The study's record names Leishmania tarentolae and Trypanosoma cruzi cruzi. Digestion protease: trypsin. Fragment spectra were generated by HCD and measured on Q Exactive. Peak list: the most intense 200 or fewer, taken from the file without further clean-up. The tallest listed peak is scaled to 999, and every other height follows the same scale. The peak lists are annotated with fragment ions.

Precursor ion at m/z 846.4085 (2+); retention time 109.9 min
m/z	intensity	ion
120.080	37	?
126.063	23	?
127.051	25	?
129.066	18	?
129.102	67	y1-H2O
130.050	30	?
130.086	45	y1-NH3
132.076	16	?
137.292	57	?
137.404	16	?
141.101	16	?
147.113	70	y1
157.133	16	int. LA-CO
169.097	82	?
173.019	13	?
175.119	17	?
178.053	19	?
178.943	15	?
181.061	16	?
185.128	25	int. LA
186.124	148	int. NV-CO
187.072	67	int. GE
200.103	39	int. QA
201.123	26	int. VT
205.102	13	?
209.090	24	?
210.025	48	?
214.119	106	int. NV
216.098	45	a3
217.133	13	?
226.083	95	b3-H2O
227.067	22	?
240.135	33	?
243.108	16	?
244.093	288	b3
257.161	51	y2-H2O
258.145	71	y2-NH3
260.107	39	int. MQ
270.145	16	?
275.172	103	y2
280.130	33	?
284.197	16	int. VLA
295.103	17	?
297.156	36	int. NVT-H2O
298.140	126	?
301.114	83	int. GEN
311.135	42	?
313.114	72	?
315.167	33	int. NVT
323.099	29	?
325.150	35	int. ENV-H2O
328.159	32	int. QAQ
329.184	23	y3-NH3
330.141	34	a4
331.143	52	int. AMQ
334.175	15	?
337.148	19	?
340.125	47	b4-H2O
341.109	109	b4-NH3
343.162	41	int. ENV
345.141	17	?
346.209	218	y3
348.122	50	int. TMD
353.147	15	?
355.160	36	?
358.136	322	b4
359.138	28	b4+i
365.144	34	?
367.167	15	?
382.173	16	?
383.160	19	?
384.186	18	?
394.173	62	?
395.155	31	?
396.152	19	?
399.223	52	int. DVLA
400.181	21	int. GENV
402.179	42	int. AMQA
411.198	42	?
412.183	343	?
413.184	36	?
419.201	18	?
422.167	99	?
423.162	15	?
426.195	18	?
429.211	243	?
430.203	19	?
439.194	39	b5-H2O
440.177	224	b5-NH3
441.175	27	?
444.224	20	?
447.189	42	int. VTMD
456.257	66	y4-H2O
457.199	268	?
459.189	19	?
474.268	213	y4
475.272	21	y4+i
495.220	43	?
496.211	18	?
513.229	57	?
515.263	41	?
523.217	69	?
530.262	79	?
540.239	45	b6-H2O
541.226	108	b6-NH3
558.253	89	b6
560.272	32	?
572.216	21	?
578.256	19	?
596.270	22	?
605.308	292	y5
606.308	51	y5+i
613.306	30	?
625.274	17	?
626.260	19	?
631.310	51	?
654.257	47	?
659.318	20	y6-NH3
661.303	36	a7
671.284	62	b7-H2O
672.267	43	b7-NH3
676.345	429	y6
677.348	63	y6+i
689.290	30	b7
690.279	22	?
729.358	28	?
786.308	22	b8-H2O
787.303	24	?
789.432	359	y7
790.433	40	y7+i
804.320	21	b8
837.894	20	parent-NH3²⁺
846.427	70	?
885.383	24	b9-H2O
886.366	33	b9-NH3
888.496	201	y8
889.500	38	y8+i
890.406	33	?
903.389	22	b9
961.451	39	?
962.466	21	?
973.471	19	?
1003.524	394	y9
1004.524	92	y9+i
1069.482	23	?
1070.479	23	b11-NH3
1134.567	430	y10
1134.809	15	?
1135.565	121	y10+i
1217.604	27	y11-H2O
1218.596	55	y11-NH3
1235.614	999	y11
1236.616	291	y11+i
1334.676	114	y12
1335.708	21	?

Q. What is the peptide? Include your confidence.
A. GGENVTMDVLAMQAQK
Confidence: 0.99

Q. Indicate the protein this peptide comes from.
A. Dihydrolipoyl dehydrogenase (LtaPh_3235200, A0A640KRD1, Leishmania tarentolae), residues 82 to 97.